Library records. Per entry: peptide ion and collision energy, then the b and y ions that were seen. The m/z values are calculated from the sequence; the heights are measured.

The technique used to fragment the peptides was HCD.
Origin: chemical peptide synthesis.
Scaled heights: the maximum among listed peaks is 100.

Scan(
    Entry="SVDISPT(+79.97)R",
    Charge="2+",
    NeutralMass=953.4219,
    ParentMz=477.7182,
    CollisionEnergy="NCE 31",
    data=[(175.119,43,"y1"),(187.108,89,"b2"),(302.135,89,"b3"),(453.186,10,"y3"),(540.218,50,"y4"),(653.302,25,"y5"),(768.329,100,"y6")]
)

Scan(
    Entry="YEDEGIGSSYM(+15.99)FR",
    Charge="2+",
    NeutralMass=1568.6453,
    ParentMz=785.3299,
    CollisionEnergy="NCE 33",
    data=[(175.119,9,"y1"),(293.113,36,"b2"),(322.187,7,"y2"),(408.140,35,"b3"),(469.223,4,"y3"),(537.183,3,"b4"),(594.204,7,"b5"),(632.286,7,"y4"),(707.288,2,"b6"),(719.318,12,"y5"),(806.350,16,"y6"),(863.372,100,"y7"),(976.456,12,"y8"),(1033.477,26,"y9"),(1162.520,11,"y10"),(1277.547,17,"y11"),(1406.589,3,"y12")]
)

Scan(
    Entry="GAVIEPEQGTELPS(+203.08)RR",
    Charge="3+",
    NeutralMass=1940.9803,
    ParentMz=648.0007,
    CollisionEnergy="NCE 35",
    data=[(129.066,3,"b2"),(175.119,6,"y1"),(228.134,28,"b3"),(311.169,2,"y3(2+)"),(341.218,3,"b4"),(416.238,2,"y5(2+)"),(470.261,1,"b5"),(559.794,4,"y8(2+)"),(623.823,13,"y9(2+)"),(688.344,6,"y10(2+)"),(718.384,2,"y4"),(736.871,100,"y11(2+)"),(801.392,26,"y12(2+)"),(831.468,2,"y5"),(857.934,29,"y13(2+)"),(907.468,3,"y14(2+)")]
)

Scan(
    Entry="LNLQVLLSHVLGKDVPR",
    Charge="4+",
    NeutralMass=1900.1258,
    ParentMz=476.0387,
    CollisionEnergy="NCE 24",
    data=[(228.134,49,"b2"),(272.172,5,"y2"),(341.218,18,"b3"),(369.880,3,"y10(3+)"),(371.240,6,"y3"),(392.737,3,"y7(2+)"),(407.575,9,"y11(3+)"),(442.272,3,"y8(2+)"),(445.270,15,"y12(3+)"),(469.277,5,"b4"),(478.293,35,"y13(3+)"),(486.267,5,"y4"),(510.801,8,"y9(2+)"),(520.979,20,"y14(3+)"),(554.317,35,"y10(2+)"),(558.674,100,"y15(3+)"),(559.340,45,"b10(2+)"),(568.345,12,"b5"),(596.688,65,"y16(3+)"),(610.859,57,"y11(2+)"),(667.401,45,"y12(2+)"),(671.383,3,"y6"),(681.429,5,"b6"),(716.935,54,"y13(2+)"),(780.965,22,"y14(2+)"),(784.468,3,"y7")]
)

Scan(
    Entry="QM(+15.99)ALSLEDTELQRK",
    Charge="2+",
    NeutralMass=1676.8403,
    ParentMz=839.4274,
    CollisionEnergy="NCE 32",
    data=[(147.113,15,"y1"),(276.101,19,"b2"),(303.214,7,"y2"),(347.138,22,"b3"),(431.272,7,"y3"),(460.222,14,"b4"),(544.357,16,"y4"),(566.304,4,"y9(2+)"),(609.820,5,"y10(2+)"),(666.362,13,"y11(2+)"),(673.399,7,"y5"),(701.880,5,"y12(2+)"),(766.375,19,"b13(2+)"),(774.447,51,"y6"),(889.474,36,"y7"),(1018.516,60,"y8"),(1131.600,43,"y9"),(1218.632,100,"y10"),(1331.717,26,"y11"),(1402.754,30,"y12")]
)

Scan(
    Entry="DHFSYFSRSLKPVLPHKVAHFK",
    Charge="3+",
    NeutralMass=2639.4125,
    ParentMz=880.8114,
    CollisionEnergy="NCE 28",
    data=[(147.113,14,"y1"),(253.093,100,"b2"),(294.181,27,"y2"),(400.162,37,"b3"),(431.240,11,"y3"),(433.753,5,"y7(2+)"),(482.280,37,"y8(2+)"),(487.194,11,"b4"),(502.277,10,"y4"),(538.822,10,"y9(2+)"),(564.249,5,"b9(2+)"),(601.346,15,"y5"),(620.791,13,"b10(2+)"),(636.882,46,"y11(2+)"),(684.838,36,"b11(2+)"),(700.930,5,"y12(2+)"),(729.441,9,"y6"),(733.365,8,"b12(2+)"),(782.899,15,"b13(2+)"),(839.441,53,"b14(2+)"),(866.500,9,"y7"),(922.555,6,"y16(2+)"),(963.552,76,"y8"),(996.089,7,"y17(2+)"),(1076.636,8,"y9"),(1077.620,11,"y18(2+)"),(1105.597,10,"b19(2+)"),(1121.136,35,"y19(2+)"),(1174.127,11,"b20(2+)"),(1194.671,45,"y20(2+)"),(1240.575,10,"b10"),(1272.758,20,"y11"),(1368.670,14,"b11")]
)

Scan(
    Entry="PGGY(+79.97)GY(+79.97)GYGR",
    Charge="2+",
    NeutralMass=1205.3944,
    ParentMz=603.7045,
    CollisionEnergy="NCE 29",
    data=[(155.081,33,"b2"),(175.119,24,"y1"),(212.103,8,"b3"),(232.140,28,"y2"),(452.225,22,"y4"),(455.133,34,"b4"),(526.667,19,"y8(2+)"),(555.178,37,"y9(2+)"),(695.255,6,"y5"),(752.276,53,"y6"),(995.306,8,"y7"),(1052.328,48,"y8"),(1109.349,100,"y9")]
)

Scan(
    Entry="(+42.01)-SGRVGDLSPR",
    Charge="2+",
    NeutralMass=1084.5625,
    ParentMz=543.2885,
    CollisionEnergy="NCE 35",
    data=[(175.119,32,"y1"),(272.172,16,"y2"),(343.172,15,"b3"),(359.204,8,"y3"),(407.706,1,"b8(2+)"),(442.241,3,"b4"),(450.257,3,"y8(2+)"),(472.288,100,"y4"),(478.767,6,"y9(2+)"),(499.262,2,"b5"),(587.315,5,"y5"),(614.289,96,"b6"),(644.336,31,"y6"),(727.373,11,"b7"),(743.405,23,"y7"),(814.405,22,"b8"),(911.458,2,"b9"),(956.527,4,"y9")]
)

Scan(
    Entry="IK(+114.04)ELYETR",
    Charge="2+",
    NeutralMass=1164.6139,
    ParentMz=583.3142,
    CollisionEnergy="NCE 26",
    data=[(175.119,4,"y1"),(276.167,21,"y2"),(356.229,16,"b2"),(405.209,10,"y3"),(485.272,13,"b3"),(526.772,53,"y7(2+)"),(568.273,22,"y4"),(598.356,6,"b4"),(681.357,28,"y5"),(761.419,4,"b5"),(810.399,100,"y6"),(890.462,7,"b6"),(991.509,1,"b7"),(1052.537,15,"y7")]
)

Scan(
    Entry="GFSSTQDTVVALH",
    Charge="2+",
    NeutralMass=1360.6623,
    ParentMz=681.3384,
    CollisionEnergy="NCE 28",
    data=[(156.077,100,"y1"),(205.097,92,"b2"),(269.161,25,"y2"),(292.129,34,"b3"),(340.198,66,"y3"),(379.161,11,"b4"),(439.266,43,"y4"),(441.738,10,"y8(2+)"),(492.261,11,"y9(2+)"),(538.335,25,"y5"),(639.382,29,"y6"),(754.409,93,"y7"),(882.468,47,"y8"),(983.516,54,"y9"),(1070.548,44,"y10"),(1157.580,41,"y11")]
)

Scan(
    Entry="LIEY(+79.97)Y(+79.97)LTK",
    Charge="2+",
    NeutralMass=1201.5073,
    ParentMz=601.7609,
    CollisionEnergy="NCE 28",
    data=[(147.113,100,"y1"),(227.175,47,"b2"),(248.160,23,"y2"),(488.677,26,"y6(2+)"),(545.219,78,"y7(2+)"),(847.304,57,"y5"),(976.346,89,"y6"),(1089.431,57,"y7")]
)

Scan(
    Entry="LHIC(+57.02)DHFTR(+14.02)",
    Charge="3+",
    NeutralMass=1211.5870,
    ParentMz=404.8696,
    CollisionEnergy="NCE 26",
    data=[(189.135,7,"y1"),(251.150,50,"b2"),(287.658,17,"y4(2+)"),(290.182,13,"y2"),(345.172,4,"y5(2+)"),(364.234,4,"b3"),(388.679,6,"b6(2+)"),(425.187,48,"y6(2+)"),(437.251,37,"y3"),(481.729,100,"y7(2+)"),(550.259,39,"y8(2+)"),(574.310,15,"y4"),(639.292,4,"b5"),(689.337,19,"y5"),(849.367,17,"y6"),(962.451,4,"y7")]
)